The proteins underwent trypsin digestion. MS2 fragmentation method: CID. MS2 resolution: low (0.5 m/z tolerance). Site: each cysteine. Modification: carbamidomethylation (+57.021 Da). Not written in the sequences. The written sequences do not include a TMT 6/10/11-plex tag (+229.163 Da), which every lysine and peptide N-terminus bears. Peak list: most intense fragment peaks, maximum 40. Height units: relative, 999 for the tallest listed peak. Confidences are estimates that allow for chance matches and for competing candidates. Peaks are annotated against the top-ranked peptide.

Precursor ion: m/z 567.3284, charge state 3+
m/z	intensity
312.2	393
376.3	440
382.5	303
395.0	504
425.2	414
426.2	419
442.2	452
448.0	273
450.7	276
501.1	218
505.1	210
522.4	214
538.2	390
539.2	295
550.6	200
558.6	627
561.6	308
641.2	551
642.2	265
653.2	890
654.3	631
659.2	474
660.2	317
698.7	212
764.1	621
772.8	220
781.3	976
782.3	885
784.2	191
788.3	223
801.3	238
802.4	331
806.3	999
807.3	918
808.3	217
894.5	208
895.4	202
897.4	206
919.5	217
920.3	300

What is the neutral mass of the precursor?
The neutral mass is 1698.963 Da, from (m/z − 1.00728) × 3.

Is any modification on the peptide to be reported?
No modifications to list.

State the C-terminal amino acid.
R = arginine.

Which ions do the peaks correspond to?
y2 (312.2); y3 (425.2); y4 (538.2); y5 (653.2); y6 (781.3); y7 (894.5); y7++ (448.0); b3 (501.1); b5 (659.2); b6 (806.3); b7 (919.5); b6-H2O (788.3); precursor-H2O+++ (561.6)

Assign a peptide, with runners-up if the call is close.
{"ISAASFLQDLIHR": "confident, 99%"}